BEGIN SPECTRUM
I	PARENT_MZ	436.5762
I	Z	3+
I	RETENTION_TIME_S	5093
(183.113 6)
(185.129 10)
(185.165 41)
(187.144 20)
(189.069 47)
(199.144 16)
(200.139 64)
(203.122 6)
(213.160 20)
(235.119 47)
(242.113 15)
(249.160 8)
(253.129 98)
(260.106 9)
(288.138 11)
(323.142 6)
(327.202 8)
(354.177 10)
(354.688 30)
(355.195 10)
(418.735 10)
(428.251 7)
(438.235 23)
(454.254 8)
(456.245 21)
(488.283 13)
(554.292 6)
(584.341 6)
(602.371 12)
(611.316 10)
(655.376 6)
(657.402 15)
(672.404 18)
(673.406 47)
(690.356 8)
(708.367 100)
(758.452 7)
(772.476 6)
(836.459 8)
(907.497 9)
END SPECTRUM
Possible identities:
1) GMVIAKPGSITPH, 0.99
Calculated mass: 1306.7067 Da
Error: +0.0 ppm
Share of listed intensity explained: 71%
Backbone bonds with an ion: 9 of 12
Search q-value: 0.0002
Protein match: Elongation factor Tu (tuf, Q8KAH0)
Taxon: Chlorobaculum tepidum
Order not shown by the fragments: G1-M2, S9-I10, P12-H13
Assignments: 185.129 = internal IA; 185.165 = internal VI-CO; 189.069 = b2; 200.139 = internal AK; 213.160 = internal VI; 235.119 = y2-H2O; 242.113 = internal PGS; 253.129 = y2; 288.138 = b3; 354.177 = y3; 354.688 = y7++; 355.195 = internal PGSI; 418.735 = y8++; 454.254 = y9++; 456.245 = internal PGSIT; 554.292 = y5; 611.316 = y6; 690.356 = y7-H2O; 708.367 = y7; 836.459 = y8; 907.497 = y9

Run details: organism=Chlorobaculum tepidum TLS. Sample details: material: whole cell lysate; time: 40 hours post incubation. The digesting enzyme was trypsin. The peptide ions were fragmented by HCD.